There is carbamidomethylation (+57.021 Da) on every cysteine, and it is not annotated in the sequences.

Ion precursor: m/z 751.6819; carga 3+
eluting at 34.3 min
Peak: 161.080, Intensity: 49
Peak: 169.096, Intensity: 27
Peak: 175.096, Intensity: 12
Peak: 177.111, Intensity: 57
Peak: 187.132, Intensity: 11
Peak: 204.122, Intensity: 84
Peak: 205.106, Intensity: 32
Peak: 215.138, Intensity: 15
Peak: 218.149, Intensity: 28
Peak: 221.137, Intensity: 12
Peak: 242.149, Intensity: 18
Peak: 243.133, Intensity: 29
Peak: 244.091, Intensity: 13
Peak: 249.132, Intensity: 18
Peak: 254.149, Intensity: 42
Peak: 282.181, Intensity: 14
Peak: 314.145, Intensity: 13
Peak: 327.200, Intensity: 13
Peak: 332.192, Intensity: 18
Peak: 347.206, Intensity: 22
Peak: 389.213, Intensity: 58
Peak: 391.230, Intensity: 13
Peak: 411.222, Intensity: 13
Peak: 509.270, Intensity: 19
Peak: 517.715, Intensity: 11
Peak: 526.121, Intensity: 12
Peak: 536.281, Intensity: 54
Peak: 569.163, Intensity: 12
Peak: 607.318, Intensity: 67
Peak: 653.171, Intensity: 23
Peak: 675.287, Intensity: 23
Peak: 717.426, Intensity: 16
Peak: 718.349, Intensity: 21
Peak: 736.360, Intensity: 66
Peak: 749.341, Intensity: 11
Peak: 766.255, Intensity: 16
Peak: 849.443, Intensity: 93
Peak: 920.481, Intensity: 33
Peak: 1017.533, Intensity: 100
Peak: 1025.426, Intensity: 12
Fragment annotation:
- y2 +AK, 218.15
- y3 +N, 332.19
- y4 +G, 389.21
- y5 +F, 536.28
- y6 +A, 607.32
- y7 +E, 736.36
- y8 +L, 849.44
- y9 +A, 920.48
- y10 +P, 1017.53
- y10++, 509.27
- y7-H2O, 718.35
- b3-H2O, 254.15
- PA internal, 169.10
- TL internal, 215.14
- QI internal, 242.15
- LE internal, 243.13
- PAL internal, 282.18
- QAN internal, 314.15
- PALE internal, 411.22
Best hit: GTLEDQIIQANPALEAFGNAK and an iron(III) ion in place of three protons (+52.911 Da), position not fixed by the fragments
Conf.: tentative, 40%
Other possibilities: n/a

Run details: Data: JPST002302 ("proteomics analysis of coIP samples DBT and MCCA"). The material is from Mus musculus. Sample details: genotype: wild type; treatment: anti-DBT antibody pull-down. Enzyme used for proteolysis: trypsin. Tandem mass spectra were obtained on Q Exactive by means of HCD fragmentation.